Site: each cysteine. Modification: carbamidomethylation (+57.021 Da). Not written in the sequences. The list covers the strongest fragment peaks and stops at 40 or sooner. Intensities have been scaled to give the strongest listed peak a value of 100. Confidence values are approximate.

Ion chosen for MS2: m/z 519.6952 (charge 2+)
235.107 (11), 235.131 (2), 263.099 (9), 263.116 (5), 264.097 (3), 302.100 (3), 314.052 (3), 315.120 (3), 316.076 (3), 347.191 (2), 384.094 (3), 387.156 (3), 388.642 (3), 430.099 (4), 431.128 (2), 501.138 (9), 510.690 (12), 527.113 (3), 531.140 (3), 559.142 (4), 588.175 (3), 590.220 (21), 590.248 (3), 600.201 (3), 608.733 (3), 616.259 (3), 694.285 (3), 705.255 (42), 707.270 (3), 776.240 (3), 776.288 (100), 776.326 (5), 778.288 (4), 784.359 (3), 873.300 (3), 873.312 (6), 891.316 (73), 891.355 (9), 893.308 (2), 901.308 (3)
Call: FDADY[Phospho]AEK - secure
Mods: phosphorylation on Y5
Molecular formula: C43H60N9O19P
Intensity explained: 76%
Bond coverage: 5 of 7
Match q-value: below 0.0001
Order not shown by the fragments: A6-K8
What each peak is:
776.288: y6
891.316: y7
705.255: y5
590.220: y4
510.690: parent-H2O++
235.107: a2
501.138: int(ADY[Phospho]A)
263.099: b2
559.142: int(DY[Phospho]AE)
430.099: int(ADY[Phospho])
873.300: y7-H2O
388.642: y6++
347.191: y3

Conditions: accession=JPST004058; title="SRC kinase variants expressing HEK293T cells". The sample was prepared from Homo sapiens. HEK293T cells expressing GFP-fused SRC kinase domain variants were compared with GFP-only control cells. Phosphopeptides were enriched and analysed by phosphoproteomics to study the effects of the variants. Recorded for this sample: strain: HEK293T; material: cell lysate; extract: TiO2 phosphopeptide enrichment. Digestion of the proteins employed trypsin.